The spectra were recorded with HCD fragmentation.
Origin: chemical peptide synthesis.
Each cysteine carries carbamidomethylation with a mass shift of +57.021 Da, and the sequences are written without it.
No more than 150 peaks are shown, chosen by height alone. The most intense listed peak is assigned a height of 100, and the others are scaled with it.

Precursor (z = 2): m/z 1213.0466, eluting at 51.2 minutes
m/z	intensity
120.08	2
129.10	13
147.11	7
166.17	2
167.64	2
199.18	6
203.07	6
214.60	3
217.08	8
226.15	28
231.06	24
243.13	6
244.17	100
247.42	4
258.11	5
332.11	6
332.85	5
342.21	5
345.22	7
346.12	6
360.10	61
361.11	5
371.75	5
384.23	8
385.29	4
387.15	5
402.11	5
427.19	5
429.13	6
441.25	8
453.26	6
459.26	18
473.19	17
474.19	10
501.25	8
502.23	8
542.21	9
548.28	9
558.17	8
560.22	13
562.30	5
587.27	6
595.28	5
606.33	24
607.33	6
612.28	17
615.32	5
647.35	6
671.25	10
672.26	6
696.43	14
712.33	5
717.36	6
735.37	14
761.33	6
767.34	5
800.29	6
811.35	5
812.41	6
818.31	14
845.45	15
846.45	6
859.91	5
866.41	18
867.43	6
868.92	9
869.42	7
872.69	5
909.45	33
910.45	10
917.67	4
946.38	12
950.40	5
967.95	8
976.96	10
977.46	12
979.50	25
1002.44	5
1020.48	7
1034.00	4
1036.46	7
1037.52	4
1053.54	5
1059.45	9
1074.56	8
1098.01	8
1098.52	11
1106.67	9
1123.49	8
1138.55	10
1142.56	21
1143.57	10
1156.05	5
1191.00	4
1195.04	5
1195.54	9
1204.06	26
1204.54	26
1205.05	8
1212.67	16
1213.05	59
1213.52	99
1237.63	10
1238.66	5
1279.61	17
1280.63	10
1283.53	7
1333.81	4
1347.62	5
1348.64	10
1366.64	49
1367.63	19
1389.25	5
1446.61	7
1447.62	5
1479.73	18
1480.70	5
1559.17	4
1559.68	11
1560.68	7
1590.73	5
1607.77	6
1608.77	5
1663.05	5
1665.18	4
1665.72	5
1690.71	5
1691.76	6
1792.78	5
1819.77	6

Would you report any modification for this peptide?
No, none to report.

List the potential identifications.
DDELSEEQISHYLMEFGGTPK (confidence 99%)

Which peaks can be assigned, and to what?
| m/z | ion |
|---|---|
| 244.17 | y_2 |
| 360.10 | b_3 |
| 1213.05 | p(2+) |
| 1366.64 | y_12 |
| 226.15 | y_2-18 |
| 1204.06 | p-18(2+) |
| 1204.54 | p-17(2+) |
| 979.50 | y_9 |
| 606.33 | y_6 |
| 231.06 | b_2 |
| 1142.56 | y_10 |
| 459.26 | y_5 |
| 1479.73 | y_13 |
| 866.41 | y_8 |
| 1279.61 | y_11 |
| 473.19 | b_4 |
| 735.37 | y_7 |
| 818.31 | b_7 |
| 129.10 | y_1-18 |
| 560.22 | b_5 |
| 946.38 | b_8 |
| 977.46 | y_17(2+) iso1 |
| 1559.68 | b_13 |
| 671.25 | b_6-18 |
| 1348.64 | y_12-18 |
| 474.19 | b_4 iso1 |
| 976.96 | y_17(2+) |
| 1143.57 | y_10 iso1 |
| 542.21 | b_5-18 |
| 868.92 | y_15(2+) |
| 1059.45 | b_9 |
| 1205.05 | p-17(2+) iso1 |
| 384.23 | y_4-18 |
| 967.95 | y_17-18(2+) |
| 1098.01 | y_19(2+) |
| 501.25 | internal-ISHY |
| 217.08 | internal-SE |
| 441.25 | y_5-18 |
| 147.11 | y_1 |
| 345.22 | y_3 |
| 869.42 | y_15(2+) iso1 |
| 1560.68 | b_13 iso1 |
| 1446.61 | b_12 |
| 1283.53 | b_11 |
| 332.11 | a_3 |
| 243.13 | internal-EL |
| 672.26 | b_6-18 iso1 |
| 346.12 | internal-SEE |
| 203.07 | a_2 |
| 800.29 | b_7-18 |
| 1607.77 | y_14 |
| 607.33 | y_6 iso1 |
| 717.36 | y_7-18 |
| 1819.77 | b_15 |
| 258.11 | internal-EQ |
| 1690.71 | b_14 |
| 361.11 | b_3 iso1 |
| 387.15 | internal-EEQ |
| 1608.77 | y_14 iso1 |
| 859.91 | y_15-18(2+) |
| 1447.62 | b_12 iso1 |
| 1590.73 | y_14-17 |
| 120.08 | F immonium |

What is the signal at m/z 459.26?
m/z 459.26 corresponds to y_5, i.e. the last 5 residues (GGTPK), charge 1+.

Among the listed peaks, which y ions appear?
y1, y2, y3, y5, y6, y7, y8, y9, y10, y11, y12, y13, y14, y15, y17 and y19.

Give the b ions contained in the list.
b2, b3, b4, b5, b7, b8, b9, b11, b12, b13, b14 and b15.